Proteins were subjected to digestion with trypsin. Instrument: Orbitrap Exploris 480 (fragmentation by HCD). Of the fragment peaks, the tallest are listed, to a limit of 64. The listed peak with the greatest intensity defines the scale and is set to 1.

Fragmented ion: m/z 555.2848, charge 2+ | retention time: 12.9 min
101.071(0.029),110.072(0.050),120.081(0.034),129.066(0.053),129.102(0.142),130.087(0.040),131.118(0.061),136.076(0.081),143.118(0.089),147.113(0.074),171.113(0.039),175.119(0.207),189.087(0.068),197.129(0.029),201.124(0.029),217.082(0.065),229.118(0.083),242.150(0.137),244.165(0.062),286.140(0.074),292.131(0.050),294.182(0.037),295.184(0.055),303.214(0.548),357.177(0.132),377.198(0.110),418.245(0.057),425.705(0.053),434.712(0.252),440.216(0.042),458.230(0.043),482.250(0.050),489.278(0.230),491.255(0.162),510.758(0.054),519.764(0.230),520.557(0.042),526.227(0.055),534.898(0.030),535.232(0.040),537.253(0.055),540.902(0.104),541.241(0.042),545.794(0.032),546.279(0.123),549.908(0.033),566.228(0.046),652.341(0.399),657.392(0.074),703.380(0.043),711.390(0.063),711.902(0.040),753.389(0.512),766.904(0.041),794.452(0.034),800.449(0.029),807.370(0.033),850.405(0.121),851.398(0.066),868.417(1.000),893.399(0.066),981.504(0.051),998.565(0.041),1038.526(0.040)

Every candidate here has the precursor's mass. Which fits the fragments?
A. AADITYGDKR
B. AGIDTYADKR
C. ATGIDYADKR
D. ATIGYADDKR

(B)
Count of matched b and y ions: 5 for A, 16 for B, 8 for C and 5 for D.

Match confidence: high
Explained peaks: y7 = 868.417, y2 = 303.214, y6 = 753.389, y5 = 652.341, y7++ = 434.712, y9++ = 519.764, y4 = 489.278, y1 = 175.119, y8++ = 491.255, b3 = 242.150, b4 = 357.177, prec-H2O++ = 546.279, y7-H2O = 850.405, y6++ = 377.198, GI-CO internal = 143.118, ID internal = 229.118, Imm-Y = 136.076, GID internal = 286.140, DT-CO internal = 189.087, y7-NH3 = 851.398, DT internal = 217.082, y3 = 418.245, y9-H2O++ = 510.758, b2 = 129.066, y7-H2O++ = 425.705, y8 = 981.504, y8-H2O++ = 482.250, b5-H2O = 440.216, y9 = 1038.526, GI internal = 171.113, a2 = 101.071, ID-CO internal = 201.124